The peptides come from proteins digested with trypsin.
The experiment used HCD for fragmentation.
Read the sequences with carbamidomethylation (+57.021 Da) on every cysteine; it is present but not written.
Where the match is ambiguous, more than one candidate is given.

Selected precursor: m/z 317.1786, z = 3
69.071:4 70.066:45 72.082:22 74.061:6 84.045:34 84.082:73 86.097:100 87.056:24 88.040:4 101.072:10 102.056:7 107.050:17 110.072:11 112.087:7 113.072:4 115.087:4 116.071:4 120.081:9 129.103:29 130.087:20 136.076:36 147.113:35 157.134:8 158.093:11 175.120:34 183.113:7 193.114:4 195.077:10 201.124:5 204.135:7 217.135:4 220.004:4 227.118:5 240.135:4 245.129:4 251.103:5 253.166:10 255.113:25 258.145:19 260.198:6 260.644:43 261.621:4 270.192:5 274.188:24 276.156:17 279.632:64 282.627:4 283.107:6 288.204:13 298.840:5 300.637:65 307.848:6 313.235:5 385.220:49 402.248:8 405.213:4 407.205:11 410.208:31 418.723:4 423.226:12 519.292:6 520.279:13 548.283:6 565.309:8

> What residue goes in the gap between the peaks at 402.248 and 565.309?
The two peaks differ by 163.061; this matches tyrosine (Y), residue mass 163.063.

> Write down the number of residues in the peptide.
Residue count: 7.

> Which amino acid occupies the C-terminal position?
Arginine, written R.

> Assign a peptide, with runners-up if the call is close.
LRDYQVR
Posterior probability: 0.99
Other possibilities: none in contention

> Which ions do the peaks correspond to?
Imm-V (72.082), Imm-Q-NH3 (84.045), Imm-L/I (86.097), Imm-D (88.040), Imm-Q (101.072), Imm-R-NH3 (112.087), Imm-Y (136.076), y1-NH3 (158.093), y1 (175.120), b3^2 (193.114), b2-NH3 (253.166), b2 (270.192), y2 (274.188), b3 (385.220), y3 (402.248), y6-NH3^2 (410.208), y6^2 (418.723), b4 (548.283), y4 (565.309)

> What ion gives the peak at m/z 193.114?
The signal at m/z 193.114 corresponds to b3^2, namely the first 3 residues (LRD), charge 2+.

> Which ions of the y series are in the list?
y1, y2, y3, y4 and y6.

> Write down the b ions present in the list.
b2, b3 and b4.

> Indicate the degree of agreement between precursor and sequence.
Referenced to the computed m/z of 317.1786, the error is -0.2 ppm.